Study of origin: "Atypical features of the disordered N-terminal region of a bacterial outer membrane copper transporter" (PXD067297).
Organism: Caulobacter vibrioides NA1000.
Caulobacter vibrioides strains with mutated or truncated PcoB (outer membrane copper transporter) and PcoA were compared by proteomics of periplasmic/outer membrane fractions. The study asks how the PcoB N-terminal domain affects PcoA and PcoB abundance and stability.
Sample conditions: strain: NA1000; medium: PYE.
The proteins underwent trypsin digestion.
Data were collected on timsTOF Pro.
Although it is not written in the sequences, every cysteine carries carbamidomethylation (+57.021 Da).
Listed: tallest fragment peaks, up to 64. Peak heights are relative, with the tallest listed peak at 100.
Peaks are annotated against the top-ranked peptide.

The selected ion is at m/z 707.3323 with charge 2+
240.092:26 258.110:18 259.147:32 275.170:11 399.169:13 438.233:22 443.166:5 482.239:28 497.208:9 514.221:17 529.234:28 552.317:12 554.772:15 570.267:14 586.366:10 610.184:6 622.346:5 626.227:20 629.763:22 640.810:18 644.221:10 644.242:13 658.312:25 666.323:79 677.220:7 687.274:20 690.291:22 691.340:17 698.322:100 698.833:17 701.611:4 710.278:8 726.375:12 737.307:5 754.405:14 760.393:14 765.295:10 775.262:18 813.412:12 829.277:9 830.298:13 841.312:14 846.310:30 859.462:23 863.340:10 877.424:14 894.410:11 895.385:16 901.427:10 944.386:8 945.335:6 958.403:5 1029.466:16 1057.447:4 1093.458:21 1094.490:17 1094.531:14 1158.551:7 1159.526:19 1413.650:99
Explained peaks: {"275.170": "y2", "438.233": "y3", "622.346": "y5", "1029.466": "y8", "514.221": "b4", "863.340": "b7", "570.267": "y9-H2O++", "240.092": "b2-NH3", "644.242": "b5-NH3", "775.262": "b6-NH3", "846.310": "b7-NH3", "958.403": "b8-H2O", "698.322": "parent-H2O++", "1413.650": "parent"}
Peptide candidates:
1) QQQEM(ox)MALYQK [80%]
2) QQQEMM(ox)ALYQK [20%]
Protein match: Membrane protein insertase YidC (yidC, B8H1E8)
Position in protein: 438-448
Protein's organism: Caulobacter vibrioides
Precursor neutral mass: 1412.650 Da